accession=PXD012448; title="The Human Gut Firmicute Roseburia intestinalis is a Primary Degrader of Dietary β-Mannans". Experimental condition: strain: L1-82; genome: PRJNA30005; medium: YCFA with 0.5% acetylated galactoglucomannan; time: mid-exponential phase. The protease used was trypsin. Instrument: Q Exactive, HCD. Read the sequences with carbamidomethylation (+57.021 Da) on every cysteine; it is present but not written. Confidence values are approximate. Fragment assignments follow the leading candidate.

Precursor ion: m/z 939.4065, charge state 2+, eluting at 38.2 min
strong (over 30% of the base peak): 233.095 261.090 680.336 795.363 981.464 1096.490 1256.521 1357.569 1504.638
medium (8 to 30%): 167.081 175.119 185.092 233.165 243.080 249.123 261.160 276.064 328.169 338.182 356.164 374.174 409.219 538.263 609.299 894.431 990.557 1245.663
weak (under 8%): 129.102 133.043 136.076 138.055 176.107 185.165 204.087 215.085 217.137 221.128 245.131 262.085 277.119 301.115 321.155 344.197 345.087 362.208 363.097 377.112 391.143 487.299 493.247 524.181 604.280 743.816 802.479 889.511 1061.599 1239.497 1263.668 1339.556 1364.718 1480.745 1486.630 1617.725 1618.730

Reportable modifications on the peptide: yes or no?
The answer is no.

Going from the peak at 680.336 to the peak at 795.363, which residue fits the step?
Delta = 115.027; match: aspartate (D) (residue mass 115.027).

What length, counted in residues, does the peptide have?
Length: 16 residues.

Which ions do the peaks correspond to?
133.043 -> imm. C(cam); 136.076 -> imm. Y; 175.119 -> y_1; 217.137 -> internal MI-CO; 221.128 -> internal FT-CO; 233.095 -> a_2; 233.165 -> internal IF-CO; 243.080 -> b_2-H2O; 245.131 -> internal MI; 249.123 -> internal FT; 261.090 -> b_2; 261.160 -> internal IF; 262.085 -> internal TC; 276.064 -> internal CD; 321.155 -> y_2-NH3; 338.182 -> y_2; 344.197 -> internal IFT-H2O; 345.087 -> internal CDS-H2O; 356.164 -> b_3-H2O; 362.208 -> internal IFT; 363.097 -> internal CDS; 374.174 -> b_3; 377.112 -> internal TCD; 409.219 -> y_3; 493.247 -> internal MIFT; 524.181 -> internal FTCD; 538.263 -> y_4; 604.280 -> b_5-H2O; 609.299 -> y_5; 680.336 -> y_6; 743.816 -> y_13-H2O^2; 795.363 -> y_7; 894.431 -> y_8; 981.464 -> y_9; 1096.490 -> y_10; 1239.497 -> y_11-NH3; 1256.521 -> y_11; 1339.556 -> y_12-H2O; 1357.569 -> y_12; 1486.630 -> y_13-H2O; 1504.638 -> y_13; 1617.725 -> y_14; 1618.730 -> y_14 13C

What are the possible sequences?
{"EMIFTCDSVDAAEAYR": "99%"}